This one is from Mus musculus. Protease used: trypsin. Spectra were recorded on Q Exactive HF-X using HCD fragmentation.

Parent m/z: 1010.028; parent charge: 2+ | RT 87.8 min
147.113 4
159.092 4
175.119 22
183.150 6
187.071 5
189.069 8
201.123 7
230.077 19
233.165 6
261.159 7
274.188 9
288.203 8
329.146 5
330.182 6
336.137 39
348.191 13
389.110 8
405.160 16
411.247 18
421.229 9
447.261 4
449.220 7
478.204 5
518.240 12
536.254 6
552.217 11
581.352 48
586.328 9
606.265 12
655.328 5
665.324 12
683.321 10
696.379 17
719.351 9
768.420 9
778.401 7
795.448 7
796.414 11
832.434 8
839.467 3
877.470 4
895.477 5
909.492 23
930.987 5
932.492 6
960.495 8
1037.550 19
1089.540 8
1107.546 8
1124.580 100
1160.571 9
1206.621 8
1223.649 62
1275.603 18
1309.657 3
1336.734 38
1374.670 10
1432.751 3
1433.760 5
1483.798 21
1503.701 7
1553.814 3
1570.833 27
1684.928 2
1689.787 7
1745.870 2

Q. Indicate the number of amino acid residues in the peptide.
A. 18 amino acid residues.

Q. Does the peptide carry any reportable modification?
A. The answer is no.

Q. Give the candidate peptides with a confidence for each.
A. MGFLSFLVSQNVDGLHVR
Conf.: very strong, 99%

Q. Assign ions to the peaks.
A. y1 (175.119), b2 (189.069), int LS (201.123), int FL-28 (233.165), int FL (261.159), y2 (274.188), int NVD (329.146), int FLS-18 (330.182), b3 (336.137), int FLS (348.191), y3 (411.247), a4 (421.229), int SFLV (447.261), b4 (449.220), b5-18 (518.240), b5 (536.254), y5 (581.352), a6 (655.328), b6 (683.321), y6 (696.379), b7-18 (778.401), y7 (795.448), b7 (796.414), b8-18 (877.470), b8 (895.477), y8 (909.492), y9 (1037.550), y10-17 (1107.546), y10 (1124.580), y11 (1223.649), y12 (1336.734), y13 (1483.798), y14-17 (1553.814), y14 (1570.833), b16 (1745.870)